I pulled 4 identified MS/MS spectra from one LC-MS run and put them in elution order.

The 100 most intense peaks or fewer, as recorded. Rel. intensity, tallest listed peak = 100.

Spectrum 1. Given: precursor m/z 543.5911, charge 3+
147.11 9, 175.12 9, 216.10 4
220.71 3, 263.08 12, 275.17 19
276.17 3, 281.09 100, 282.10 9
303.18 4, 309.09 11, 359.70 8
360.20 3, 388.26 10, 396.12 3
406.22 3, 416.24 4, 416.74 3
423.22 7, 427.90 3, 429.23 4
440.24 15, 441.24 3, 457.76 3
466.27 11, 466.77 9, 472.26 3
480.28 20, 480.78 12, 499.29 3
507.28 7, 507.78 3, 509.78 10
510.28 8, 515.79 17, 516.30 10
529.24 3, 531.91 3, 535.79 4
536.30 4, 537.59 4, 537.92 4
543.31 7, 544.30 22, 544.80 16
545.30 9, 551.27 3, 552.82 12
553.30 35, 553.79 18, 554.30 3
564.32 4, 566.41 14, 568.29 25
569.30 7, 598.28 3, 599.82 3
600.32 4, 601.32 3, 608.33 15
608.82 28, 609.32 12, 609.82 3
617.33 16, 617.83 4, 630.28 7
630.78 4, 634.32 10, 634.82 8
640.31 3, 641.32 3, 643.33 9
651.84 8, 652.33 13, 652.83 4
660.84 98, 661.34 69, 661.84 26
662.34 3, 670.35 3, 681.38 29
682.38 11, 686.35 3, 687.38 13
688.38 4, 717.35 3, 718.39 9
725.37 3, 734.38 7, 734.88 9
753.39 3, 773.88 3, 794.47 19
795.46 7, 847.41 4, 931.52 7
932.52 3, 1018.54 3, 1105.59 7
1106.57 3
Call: C[+57.0215]FSQSSHLIQHQR via the M+1 peak
Match confidence: 85%
Alternatives: C[+57.0215]FSQ[+0.9840]SSHLIQHQR (5%)
Modifications: carbamidomethylation on C1
Residues the ladder does not order: none
Matched peaks (first sequence):
m/z 660.84: y11^2+
m/z 661.34: y11^2+ iso1
m/z 553.30: y9^2+
m/z 681.38: y5
m/z 608.82: y10-NH3^2+
m/z 661.84: y11^2+ iso2
m/z 568.29: y4
m/z 794.47: y6
m/z 617.33: y10^2+
m/z 608.33: y10-H2O^2+
m/z 440.24: y3
m/z 652.33: y11-NH3^2+
m/z 609.32: y10-NH3^2+ iso1
m/z 466.27: y7^2+
m/z 682.38: y5 iso1
m/z 509.78: y8^2+
m/z 734.88: y12^2+ iso1
m/z 466.77: y7^2+ iso1
m/z 175.12: y1
m/z 510.28: y8^2+ iso1
m/z 651.84: y11-H2O^2+
m/z 569.30: y4 iso1
m/z 423.22: y3-NH3
m/z 1105.59: y9
m/z 931.52: y7
m/z 734.38: y12^2+
m/z 537.92: prec-NH3^3+ iso1
m/z 537.59: prec-NH3^3+
m/z 303.18: y2
m/z 216.10: internal-SQ
m/z 652.83: y11-NH3^2+ iso1
m/z 617.83: y10^2+ iso1
m/z 609.82: y10-NH3^2+ iso2
m/z 725.37: y12-H2O^2+
m/z 1018.54: y8
m/z 662.34: y11^2+ iso3
m/z 441.24: y3 iso1
m/z 932.52: y7 iso1
m/z 457.76: y7-NH3^2+
m/z 551.27: y4-NH3

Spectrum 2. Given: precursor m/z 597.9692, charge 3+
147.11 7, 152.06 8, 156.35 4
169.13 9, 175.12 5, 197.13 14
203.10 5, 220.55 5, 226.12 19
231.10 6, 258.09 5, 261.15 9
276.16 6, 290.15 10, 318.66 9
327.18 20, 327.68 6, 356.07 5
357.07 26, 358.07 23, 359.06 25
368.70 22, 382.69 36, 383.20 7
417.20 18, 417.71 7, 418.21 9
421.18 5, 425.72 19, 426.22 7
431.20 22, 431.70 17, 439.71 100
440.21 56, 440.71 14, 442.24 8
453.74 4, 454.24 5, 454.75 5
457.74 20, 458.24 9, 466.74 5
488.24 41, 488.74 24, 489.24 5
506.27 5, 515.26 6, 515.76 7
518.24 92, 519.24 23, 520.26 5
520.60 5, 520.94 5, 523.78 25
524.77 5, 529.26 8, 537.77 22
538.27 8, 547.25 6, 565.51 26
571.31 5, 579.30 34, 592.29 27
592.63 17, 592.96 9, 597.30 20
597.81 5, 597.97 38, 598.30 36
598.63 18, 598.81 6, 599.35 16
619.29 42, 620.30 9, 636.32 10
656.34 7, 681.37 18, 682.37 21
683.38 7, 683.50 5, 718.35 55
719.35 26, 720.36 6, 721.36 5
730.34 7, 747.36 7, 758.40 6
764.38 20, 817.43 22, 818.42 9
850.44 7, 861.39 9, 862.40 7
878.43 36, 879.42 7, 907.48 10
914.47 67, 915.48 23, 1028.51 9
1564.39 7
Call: [+43.0058]-RELHGQNPVVTPC[+57.0215]NK
Match confidence: 99%
Modifications: carbamylation on the N-terminus and carbamidomethylation on C13
Precursor mass error: +0.7 ppm
Residues the ladder does not order: R1-L3
Matched peaks:
m/z 439.71: b7^2+
m/z 518.24: y4
m/z 914.47: y8
m/z 440.21: b7^2+ iso1
m/z 718.35: y6
m/z 619.29: y5
m/z 488.24: b8^2+
m/z 597.97: prec^3+
m/z 598.30: prec^3+ iso1
m/z 382.69: b6^2+
m/z 878.43: b7
m/z 579.30: b4
m/z 592.29: prec-NH3^3+
m/z 719.35: y6 iso1
m/z 488.74: b8^2+ iso1
m/z 519.24: y4 iso1
m/z 915.48: y8 iso1
m/z 537.77: b9^2+
m/z 817.43: y7
m/z 431.20: b7-NH3^2+
m/z 764.38: b6
m/z 457.74: y8^2+
m/z 598.63: prec^3+ iso2
m/z 592.63: prec-NH3^3+ iso1
m/z 431.70: b7-NH3^2+ iso1
m/z 440.71: b7^2+ iso2
m/z 197.13: internal-PV
m/z 290.15: b4^2+
m/z 636.32: b5
m/z 818.42: y7 iso1
m/z 458.24: y8^2+ iso1
m/z 318.66: b5^2+
m/z 592.96: prec-NH3^3+ iso2
m/z 169.13: internal-PV-CO
m/z 1028.51: y9
m/z 261.15: y2
m/z 861.39: b7-NH3
m/z 620.30: y5 iso1
m/z 538.27: b9^2+ iso1
m/z 529.26: b9-NH3^2+
m/z 442.24: b3
m/z 147.11: y1
m/z 383.20: b6^2+ iso1
m/z 747.36: b6-NH3
m/z 862.40: b7-NH3 iso1
m/z 720.36: y6 iso2
m/z 721.36: y6 iso3
m/z 421.18: y3
m/z 489.24: b8^2+ iso2
m/z 258.09: internal-PC[+57.0215]

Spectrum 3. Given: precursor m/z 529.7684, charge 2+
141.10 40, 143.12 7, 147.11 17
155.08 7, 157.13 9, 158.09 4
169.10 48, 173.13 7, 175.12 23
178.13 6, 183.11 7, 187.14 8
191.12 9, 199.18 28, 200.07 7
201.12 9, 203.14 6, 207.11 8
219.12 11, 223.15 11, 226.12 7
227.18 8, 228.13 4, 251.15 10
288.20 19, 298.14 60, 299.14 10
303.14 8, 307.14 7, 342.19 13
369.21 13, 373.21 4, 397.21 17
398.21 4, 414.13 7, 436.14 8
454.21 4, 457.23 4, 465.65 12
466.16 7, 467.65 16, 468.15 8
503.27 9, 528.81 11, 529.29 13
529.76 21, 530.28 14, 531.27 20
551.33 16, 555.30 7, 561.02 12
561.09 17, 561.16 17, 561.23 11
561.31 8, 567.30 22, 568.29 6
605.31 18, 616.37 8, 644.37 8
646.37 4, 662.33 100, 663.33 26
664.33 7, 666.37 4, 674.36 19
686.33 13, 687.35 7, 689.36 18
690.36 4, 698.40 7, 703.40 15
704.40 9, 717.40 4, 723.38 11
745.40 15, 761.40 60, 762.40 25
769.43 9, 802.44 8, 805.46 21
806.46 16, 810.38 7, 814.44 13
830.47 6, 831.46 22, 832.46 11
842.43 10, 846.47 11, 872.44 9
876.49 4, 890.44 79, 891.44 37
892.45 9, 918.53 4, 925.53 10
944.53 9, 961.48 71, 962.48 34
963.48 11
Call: PAEVGGMQ[+0.9840]LR
Match confidence: 99%
Modifications: deamidation on Q8
Precursor mass error: -0.4 ppm
Residues the ladder does not order: G6-Q8
Matched peaks:
m/z 662.33: y6
m/z 890.44: y8
m/z 961.48: y9
m/z 298.14: b3
m/z 761.40: y7
m/z 169.10: b2
m/z 141.10: a2
m/z 891.44: y8 iso1
m/z 962.48: y9 iso1
m/z 663.33: y6 iso1
m/z 762.40: y7 iso1
m/z 175.12: y1
m/z 288.20: y2
m/z 605.31: y5
m/z 397.21: b4
m/z 530.28: y4-H2O
m/z 369.21: a4
m/z 963.48: y9 iso2
m/z 299.14: b3 iso1
m/z 892.45: y8 iso2
m/z 872.44: y8-H2O
m/z 664.33: y6 iso2
m/z 398.21: b4 iso1
m/z 158.09: y1-NH3

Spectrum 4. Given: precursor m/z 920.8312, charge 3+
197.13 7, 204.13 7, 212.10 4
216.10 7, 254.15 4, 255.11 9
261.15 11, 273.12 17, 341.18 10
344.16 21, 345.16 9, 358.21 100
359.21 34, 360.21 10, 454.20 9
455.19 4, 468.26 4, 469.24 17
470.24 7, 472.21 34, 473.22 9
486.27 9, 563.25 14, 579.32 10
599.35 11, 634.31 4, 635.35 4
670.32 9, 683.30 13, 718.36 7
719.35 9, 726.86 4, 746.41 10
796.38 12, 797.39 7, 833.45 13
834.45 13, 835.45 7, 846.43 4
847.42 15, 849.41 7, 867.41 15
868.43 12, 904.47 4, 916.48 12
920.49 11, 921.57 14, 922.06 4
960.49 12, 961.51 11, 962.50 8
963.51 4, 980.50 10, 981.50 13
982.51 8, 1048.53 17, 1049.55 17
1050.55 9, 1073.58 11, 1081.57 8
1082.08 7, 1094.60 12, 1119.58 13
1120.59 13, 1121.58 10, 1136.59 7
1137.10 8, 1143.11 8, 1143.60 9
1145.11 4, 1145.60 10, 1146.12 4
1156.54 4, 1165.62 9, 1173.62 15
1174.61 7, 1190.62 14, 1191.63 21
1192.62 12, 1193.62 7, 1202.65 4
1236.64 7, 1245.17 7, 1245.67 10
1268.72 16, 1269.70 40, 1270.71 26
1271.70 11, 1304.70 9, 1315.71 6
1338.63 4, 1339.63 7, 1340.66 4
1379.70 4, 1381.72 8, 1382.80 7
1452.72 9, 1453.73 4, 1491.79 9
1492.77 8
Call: ISASLQSQSPEHLLPVLIQAAQ[+0.9840]LC[+57.0215]R
Match confidence: 90%
Alternatives: ISASLQSQSPEHLLPVLIQ[+0.9840]AAQLC[+57.0215]R (10%)
Modifications: deamidation on Q22 and carbamidomethylation on C24
Precursor mass error: +2.8 ppm
Residues the ladder does not order: I1-A3, S4-L5, Q6-L13, P15-V16, A20-R25
Matched peaks (first sequence):
m/z 1269.70: y11
m/z 1270.71: y11 iso1
m/z 344.16: internal-QSQ
m/z 847.42: y7
m/z 981.50: b10-H2O
m/z 960.49: y8
m/z 1073.58: y9
m/z 1245.67: y22^2+ iso1
m/z 746.41: b14^2+
m/z 1145.60: y20^2+ iso1
m/z 341.18: b4-H2O
m/z 1491.79: b14
m/z 719.35: y6
m/z 345.16: internal-QSQ iso1
m/z 1137.10: y20-NH3^2+ iso1
m/z 982.51: b10-H2O iso1
m/z 1245.17: y22^2+
m/z 1136.59: y20-NH3^2+
m/z 1236.64: y22-NH3^2+
m/z 1382.80: y12
m/z 1315.71: y24-NH3^2+
m/z 635.35: y11^2+
m/z 1145.11: y20^2+
m/z 254.15: b3-H2O

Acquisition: Sample from Homo sapiens. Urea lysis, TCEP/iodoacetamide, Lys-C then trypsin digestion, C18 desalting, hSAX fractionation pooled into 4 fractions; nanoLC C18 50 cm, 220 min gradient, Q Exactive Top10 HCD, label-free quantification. Experimental condition: strain: NB4; material: cells; medium: RPMI-1640; method: label-free nanoLC-MS/MS, Q Exactive, Top10 HCD. The sample was digested using trypsin. Fragmentation: HCD.